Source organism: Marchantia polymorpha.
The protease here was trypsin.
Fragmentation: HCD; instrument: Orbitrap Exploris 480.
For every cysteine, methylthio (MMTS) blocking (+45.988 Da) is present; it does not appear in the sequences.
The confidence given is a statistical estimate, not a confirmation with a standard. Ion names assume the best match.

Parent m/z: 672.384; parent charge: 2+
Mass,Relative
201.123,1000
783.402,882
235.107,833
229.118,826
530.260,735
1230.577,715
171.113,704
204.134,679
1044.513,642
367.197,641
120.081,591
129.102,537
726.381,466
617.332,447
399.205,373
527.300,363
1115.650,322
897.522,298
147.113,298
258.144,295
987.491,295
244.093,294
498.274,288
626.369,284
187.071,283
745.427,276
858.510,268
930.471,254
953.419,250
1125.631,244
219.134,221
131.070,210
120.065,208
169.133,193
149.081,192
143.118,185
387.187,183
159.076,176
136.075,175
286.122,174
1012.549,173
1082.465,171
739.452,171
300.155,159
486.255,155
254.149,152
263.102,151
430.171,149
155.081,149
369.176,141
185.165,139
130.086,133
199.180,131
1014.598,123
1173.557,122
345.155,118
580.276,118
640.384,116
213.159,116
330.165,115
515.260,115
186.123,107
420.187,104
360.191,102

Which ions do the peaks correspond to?
y1 at 120.07 | a2 at 201.12 | y2 at 219.13 | b2 at 229.12 | internal TGV at 258.14 | internal PGM at 286.12 | b3 at 330.17 | b4-H2O at 369.18 | b4 at 387.19 | internal PGML at 399.21 | b5 at 486.26 | internal PGMLV at 498.27 | y6 at 617.33 | y7 at 745.43 | y8 at 858.51 | b10 at 1012.55 | y10 at 1014.60 | y11 at 1115.65 | b11 at 1125.63

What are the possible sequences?
VETGVIKPGMLVT
Match confidence: 0.99